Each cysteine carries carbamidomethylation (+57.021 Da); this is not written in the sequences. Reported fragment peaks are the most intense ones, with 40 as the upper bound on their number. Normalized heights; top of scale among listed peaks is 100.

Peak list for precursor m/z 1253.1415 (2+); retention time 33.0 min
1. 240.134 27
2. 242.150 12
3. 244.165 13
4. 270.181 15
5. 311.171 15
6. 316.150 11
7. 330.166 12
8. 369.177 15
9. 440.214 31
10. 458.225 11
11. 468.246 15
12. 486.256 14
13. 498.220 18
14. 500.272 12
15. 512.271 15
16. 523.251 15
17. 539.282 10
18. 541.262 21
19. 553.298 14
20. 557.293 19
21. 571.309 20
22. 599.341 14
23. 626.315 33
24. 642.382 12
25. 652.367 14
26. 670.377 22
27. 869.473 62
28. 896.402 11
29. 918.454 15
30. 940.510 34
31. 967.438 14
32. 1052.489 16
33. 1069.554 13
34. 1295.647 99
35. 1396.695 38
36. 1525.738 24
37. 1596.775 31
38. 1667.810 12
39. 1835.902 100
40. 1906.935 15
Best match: GLVTDLAPAAAETPEEAPAAEEKPK
Match confidence: 99%
Next best: none found
Mods: none | Formula: C109H177N27O40 | Calculated monoisotopic mass: 2504.2646 Da | Matched intensity: 83% | Backbone bonds with an ion: 13 of 24 | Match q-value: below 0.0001 | Observed mass: 2504.268 Da | Stretches of unproven order: G1-V3, T4-D5, P8-A9, P14-E15, P18-K23, P24-K25
Fragment matches: {"y2 +PK": 244.165, "y8": 869.473, "y9 +A": 940.510, "y10 +E": 1069.554, "y12 +PE": 1295.647, "y13 +T": 1396.695, "y14 +E": 1525.738, "y15 +A": 1596.775, "y16 +A": 1667.810, "y18 +PA": 1835.902, "y18^2+": 918.454, "y19 +A": 1906.935, "b3 +GLV": 270.181, "b5 +TD": 486.256, "b6 +L": 599.341, "b7 +A": 670.377, "b5-H2O": 468.246, "b7-H2O": 652.367, "a7": 642.382, "int(APA)": 240.134, "int(APAA)": 311.171, "int(VTD)": 316.150, "int(TDL)": 330.166, "int(EAPA)": 369.177, "int(PAAAE)": 440.214, "int(AEEK)": 458.225, "int(PAAEE)": 498.220, "int(PAAAET)": 541.262, "int(PAAEEK)": 626.315}

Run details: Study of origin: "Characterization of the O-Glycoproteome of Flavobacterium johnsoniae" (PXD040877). organism=Flavobacterium johnsoniae UW101. The sample: strain: UW101; extract: SDS-PAGE gel bands, trypsin digest. The enzyme used for digestion was trypsin. Spectrometer: Orbitrap Fusion Lumos.